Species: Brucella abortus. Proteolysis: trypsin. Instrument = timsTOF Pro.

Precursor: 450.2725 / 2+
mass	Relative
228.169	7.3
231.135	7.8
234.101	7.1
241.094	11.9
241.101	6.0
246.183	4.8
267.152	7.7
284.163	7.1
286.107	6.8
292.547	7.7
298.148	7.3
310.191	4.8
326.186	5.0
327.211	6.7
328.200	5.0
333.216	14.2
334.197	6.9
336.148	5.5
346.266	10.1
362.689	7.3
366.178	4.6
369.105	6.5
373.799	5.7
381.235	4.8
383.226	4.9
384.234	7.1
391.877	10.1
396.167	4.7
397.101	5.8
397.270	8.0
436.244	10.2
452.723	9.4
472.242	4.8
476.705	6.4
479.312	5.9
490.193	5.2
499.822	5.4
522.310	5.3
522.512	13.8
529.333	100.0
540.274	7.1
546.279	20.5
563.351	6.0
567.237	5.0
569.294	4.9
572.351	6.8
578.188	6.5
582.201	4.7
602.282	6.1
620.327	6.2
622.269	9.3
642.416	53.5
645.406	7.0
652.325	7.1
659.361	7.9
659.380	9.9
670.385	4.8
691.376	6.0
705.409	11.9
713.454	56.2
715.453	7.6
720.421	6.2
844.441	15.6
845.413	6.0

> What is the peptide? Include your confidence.
WAIPVSVK (confidence 99%)

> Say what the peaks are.
y2 at 246.18, y3 at 333.22, y5 at 529.33, y6 at 642.42, y7 at 713.45, y2-18 at 228.17, int(PVSV) at 383.23

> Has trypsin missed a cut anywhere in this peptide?
None present.

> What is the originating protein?
Uncharacterized protein (BruAb1_1468, Q57C38), residues 158 to 165.